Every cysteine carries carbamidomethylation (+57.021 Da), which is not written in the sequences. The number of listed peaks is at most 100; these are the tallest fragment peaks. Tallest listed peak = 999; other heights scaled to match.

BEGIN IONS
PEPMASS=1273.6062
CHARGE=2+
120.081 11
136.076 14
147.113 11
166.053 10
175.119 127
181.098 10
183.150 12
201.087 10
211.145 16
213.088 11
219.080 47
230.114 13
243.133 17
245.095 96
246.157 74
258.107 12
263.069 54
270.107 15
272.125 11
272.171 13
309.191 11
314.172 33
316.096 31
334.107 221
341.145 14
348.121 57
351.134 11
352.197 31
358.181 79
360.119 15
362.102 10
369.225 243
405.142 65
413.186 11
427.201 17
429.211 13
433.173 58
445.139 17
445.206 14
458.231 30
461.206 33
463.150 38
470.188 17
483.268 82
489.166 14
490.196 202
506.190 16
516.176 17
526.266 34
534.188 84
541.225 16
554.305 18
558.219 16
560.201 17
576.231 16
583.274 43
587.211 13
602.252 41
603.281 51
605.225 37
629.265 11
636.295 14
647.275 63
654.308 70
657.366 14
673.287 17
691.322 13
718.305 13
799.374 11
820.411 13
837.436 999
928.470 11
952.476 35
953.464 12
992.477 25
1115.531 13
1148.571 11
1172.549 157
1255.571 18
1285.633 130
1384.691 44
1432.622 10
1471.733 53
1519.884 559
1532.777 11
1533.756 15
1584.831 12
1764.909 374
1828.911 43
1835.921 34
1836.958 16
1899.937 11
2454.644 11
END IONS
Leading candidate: ADM(+15.99)AELAPM(+15.99)LSVLGYDPWANPPR
Certainty: very high
Modified residues: oxidation on M3 and oxidation on M9
Mass error: -0.1 ppm
Share of listed intensity explained: 70%
Bonds covered: 18 of 22
Precursor neutral mass: 2545.198 Da
Order not fixed by the main ion series: A1-M3, P8-M9, P17-W18
Peak assignments:
mz,ion
175.119,y1 +R
272.171,y2 +P
369.225,y3 +P
483.268,y4 +N
554.305,y5 +A
837.436,y7 +PW
952.476,y8 +D
1115.531,y9 +Y
1172.549,y10 +G
1285.633,y11 +L
1384.691,y12 +V
1471.733,y13 +S
1584.831,y14 +L
1828.911,y16 +PM(+15.99)
1899.937,y17 +A
334.107,b3 +ADM(+15.99)
405.142,b4 +A
534.188,b5 +E
647.275,b6 +L
718.305,b7 +A
352.197,y3-NH3
820.411,y7-NH3
1764.909,y16-CH4SO
270.107,b3-CH4SO
316.096,b3-H2O
341.145,b4-CH4SO
470.188,b5-CH4SO
516.176,b5-H2O
583.274,b6-CH4SO
629.265,b6-H2O
654.308,b7-CH4SO
506.190,a5
201.087,int. AE
213.088,int. DP
219.080,int. M(+15.99)A
243.133,int. EL
245.095,int. PM(+15.99)
263.069,int. DM(+15.99)
314.172,int. AEL
348.121,int. M(+15.99)AE
358.181,int. PM(+15.99)L
433.173,int. GYDP
461.206,int. M(+15.99)AEL
463.150,int. DM(+15.99)AE
657.366,int. PM(+15.99)LSVL
136.076,imm(Y)

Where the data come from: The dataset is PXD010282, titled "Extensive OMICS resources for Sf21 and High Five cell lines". Species in the dataset: Spodoptera frugiperda and Trichoplusia ni. Conditions of this sample: strain: Sf21; material: cells; extract: tryptic peptides, high pH reversed-phase prefractionated; method: MaxQuant Andromeda peak list, HCD FTMS. Proteins were proteolysed with trypsin. Note that fragments of known charge are reported as if singly charged.